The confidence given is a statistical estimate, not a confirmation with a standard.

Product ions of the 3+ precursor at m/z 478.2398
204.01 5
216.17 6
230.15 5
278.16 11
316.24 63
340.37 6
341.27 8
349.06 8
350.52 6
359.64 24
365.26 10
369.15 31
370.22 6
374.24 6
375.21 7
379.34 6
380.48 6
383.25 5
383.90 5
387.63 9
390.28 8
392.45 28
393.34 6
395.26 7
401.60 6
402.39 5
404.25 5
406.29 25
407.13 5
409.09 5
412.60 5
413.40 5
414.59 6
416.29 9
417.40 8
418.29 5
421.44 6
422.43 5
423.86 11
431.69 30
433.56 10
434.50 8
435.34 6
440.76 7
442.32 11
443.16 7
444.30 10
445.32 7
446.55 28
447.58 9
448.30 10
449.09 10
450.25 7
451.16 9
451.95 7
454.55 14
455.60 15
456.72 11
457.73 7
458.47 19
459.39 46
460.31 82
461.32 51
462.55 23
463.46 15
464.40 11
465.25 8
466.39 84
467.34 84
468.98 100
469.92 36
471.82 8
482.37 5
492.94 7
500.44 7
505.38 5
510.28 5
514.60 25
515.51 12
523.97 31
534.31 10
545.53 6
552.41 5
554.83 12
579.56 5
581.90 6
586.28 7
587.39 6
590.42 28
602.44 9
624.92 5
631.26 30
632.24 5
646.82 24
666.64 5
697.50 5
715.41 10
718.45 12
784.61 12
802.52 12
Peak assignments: y4 406.29, y6 +GA 534.31, y7 +P 631.26, y7++ 316.24, y8 +S 718.45, y8++ 359.64, y9++ +Q 423.86, y11++ +LS 523.97, b5 500.44, b7 +SQ 715.41, b8 +S 802.52, b11++ +PGA 514.60, b4-H2O 369.15, b4-H2O isotope 370.22, y4 isotope 407.13, y7 isotope 632.24
Match: EGTVLSQSPGAGSSR
Conf.: 99%
Mods: none
Elemental formula: C57H97N19O24
Calculated mass: 1431.6954 Da
Explained intensity: 21%
Neutral mass: 1431.698 Da
Residues whose order the peaks leave open: E1-V4, G10-A11, G12-R15

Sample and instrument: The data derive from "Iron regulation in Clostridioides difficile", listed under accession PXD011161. The sample is from Clostridioides difficile 050-P50-2011. Conditions of this sample: material: cells (cytoplasmic proteome); genotype: wild type; treatment: low iron; dose: 0.2 µM iron; time: exponential growth phase; medium: Clostridium difficile minimal medium (CDMM). The digestion used trypsin. Precursors were fragmented using CID; instrument: LTQ Orbitrap Elite. The fragment scans are low resolution (about ±0.5 m/z).